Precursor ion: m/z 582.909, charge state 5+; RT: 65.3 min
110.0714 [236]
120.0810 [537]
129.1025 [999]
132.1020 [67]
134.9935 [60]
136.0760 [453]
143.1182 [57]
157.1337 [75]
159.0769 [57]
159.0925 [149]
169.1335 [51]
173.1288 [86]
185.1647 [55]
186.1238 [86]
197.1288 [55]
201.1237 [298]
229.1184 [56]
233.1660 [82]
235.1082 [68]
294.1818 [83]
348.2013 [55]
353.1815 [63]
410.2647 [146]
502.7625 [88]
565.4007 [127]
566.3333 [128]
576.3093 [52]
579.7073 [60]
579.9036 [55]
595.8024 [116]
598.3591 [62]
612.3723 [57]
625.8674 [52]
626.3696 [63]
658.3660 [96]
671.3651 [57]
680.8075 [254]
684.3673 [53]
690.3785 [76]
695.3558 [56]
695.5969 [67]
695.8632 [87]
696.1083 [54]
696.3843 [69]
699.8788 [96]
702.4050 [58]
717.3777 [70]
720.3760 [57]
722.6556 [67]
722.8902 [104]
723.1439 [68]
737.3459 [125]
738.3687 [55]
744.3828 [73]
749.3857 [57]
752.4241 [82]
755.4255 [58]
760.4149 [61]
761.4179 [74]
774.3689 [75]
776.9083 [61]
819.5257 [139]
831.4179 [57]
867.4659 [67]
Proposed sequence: DLKIQYTKIFINNEWHDSVSGKKF
Conf.: near certain, 99%
Modified residues: none
Elemental formula: C135H204N34O38
Monoisotopic mass: 2909.5076 Da
Share of listed intensity explained: 40%
Taxon: Homo sapiens
Matched peaks: 294.1818 [y2], 566.3333 [y5], 752.4241 [y7], 867.4659 [y8], 502.7625 [y9²⁺], 595.8024 [y10²⁺], 774.3689 [y13²⁺], 717.3777 [y18³⁺], 229.1184 [b2], 598.3591 [b5], 761.4179 [b6], 625.8674 [b10²⁺], 720.3760 [b17³⁺], 749.3857 [b18³⁺], 744.3828 [b6-NH3], 201.1237 [a2], 110.0714 [immonium H], 120.0810 [immonium F], 136.0760 [immonium Y], 159.0925 [immonium W], 626.3696 [b10²⁺ isotope]

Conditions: Species in the dataset: Escherichia coli and Homo sapiens. Experimental condition: strain: A549; material: cells. Digestion: none; peptides measured without protease treatment. Instrument used: Orbitrap Exploris 480. Fragmentation used: HCD.